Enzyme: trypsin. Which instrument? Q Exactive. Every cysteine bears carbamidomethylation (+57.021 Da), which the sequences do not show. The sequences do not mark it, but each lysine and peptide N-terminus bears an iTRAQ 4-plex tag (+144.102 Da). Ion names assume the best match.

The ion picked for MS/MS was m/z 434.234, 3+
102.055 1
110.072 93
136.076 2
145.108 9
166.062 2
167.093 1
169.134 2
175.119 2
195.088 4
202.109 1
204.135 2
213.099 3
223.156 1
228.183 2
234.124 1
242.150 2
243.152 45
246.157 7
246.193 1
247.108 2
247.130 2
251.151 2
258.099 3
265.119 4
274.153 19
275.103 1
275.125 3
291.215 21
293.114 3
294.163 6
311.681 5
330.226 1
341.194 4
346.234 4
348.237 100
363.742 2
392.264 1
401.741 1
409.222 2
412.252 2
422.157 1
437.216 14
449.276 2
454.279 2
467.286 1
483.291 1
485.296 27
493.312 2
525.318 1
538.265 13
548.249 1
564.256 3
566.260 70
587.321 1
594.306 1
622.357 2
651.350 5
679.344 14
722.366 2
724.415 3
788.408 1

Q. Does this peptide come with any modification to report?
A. No, there is none to report.

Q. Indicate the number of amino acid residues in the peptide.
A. Number of residues: 8.

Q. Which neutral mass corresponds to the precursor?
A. The calculation (m/z − 1.00728) × 3 returns 1299.680 Da.

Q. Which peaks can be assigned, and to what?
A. y1 (291.215), y2 (348.237), y3 (485.296), y3²⁺ (243.152), y4 (622.357), y4²⁺ (311.681), b1 (274.153), b2 (437.216), b3 (566.260), b4 (679.344), y2-H2O (330.226), y3-H2O (467.286), b3-H2O (548.249), a1 (246.157), a2 (409.222), a3 (538.265), a4 (651.350), int HG-CO (167.093), int HG (195.088), int IH-CO (223.156), int HH-CO (247.130), int IH (251.151), int YE-CO (265.119), int YE-H2O (275.103), int HH (275.125), int YE (293.114), imm E (102.055), imm H (110.072), imm Y (136.076), cleaved tag (145.108)

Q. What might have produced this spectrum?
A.
  EYEIHHGK - 0.99